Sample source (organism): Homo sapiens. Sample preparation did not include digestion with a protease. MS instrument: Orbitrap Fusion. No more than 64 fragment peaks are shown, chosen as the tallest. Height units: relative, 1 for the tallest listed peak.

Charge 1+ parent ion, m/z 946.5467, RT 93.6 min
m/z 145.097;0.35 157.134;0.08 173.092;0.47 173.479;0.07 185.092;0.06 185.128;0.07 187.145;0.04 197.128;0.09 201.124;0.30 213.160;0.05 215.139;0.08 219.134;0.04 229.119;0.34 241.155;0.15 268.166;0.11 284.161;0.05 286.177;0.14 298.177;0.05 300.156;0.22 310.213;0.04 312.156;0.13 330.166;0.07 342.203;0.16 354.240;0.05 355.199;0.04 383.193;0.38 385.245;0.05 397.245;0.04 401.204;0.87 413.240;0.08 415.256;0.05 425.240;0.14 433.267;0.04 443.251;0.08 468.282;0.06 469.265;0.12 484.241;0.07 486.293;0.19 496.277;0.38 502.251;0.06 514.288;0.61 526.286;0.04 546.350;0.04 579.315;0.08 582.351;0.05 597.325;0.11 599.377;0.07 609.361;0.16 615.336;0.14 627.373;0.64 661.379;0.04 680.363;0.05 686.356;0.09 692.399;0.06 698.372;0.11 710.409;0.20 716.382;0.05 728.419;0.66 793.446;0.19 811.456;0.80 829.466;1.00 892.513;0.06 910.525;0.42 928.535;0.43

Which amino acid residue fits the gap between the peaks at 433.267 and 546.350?
The match is leucine or isoleucine (L/I): gap 113.083, residue mass 113.084.

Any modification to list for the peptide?
No.

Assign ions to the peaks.
219.13 = y2 +TV, 433.27 = y4 +LT, 546.35 = y5 +I, 661.38 = y6 +D, 173.09 = b2 +TA, 286.18 = b3 +I, 401.20 = b4 +D, 514.29 = b5 +I, 627.37 = b6 +L, 728.42 = b7 +T, 829.47 = b8 +T, 201.12 = y2-H2O, 415.26 = y4-H2O, 383.19 = b4-H2O, 496.28 = b5-H2O, 609.36 = b6-H2O, 710.41 = b7-H2O, 811.46 = b8-H2O, 145.10 = a2, 486.29 = a5, 599.38 = a6, 928.54 = precursor-H2O, 157.13 = internal-AI-CO, 185.13 = internal-AI, 187.15 = internal-LT-CO, 197.13 = internal-LT-H2O, 215.14 = internal-LT, 229.12 = internal-ID, 300.16 = internal-AID, 342.20 = internal-IDI, 413.24 = internal-AIDI, 443.25 = internal-DILT

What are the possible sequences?
TAIDILTTV 99%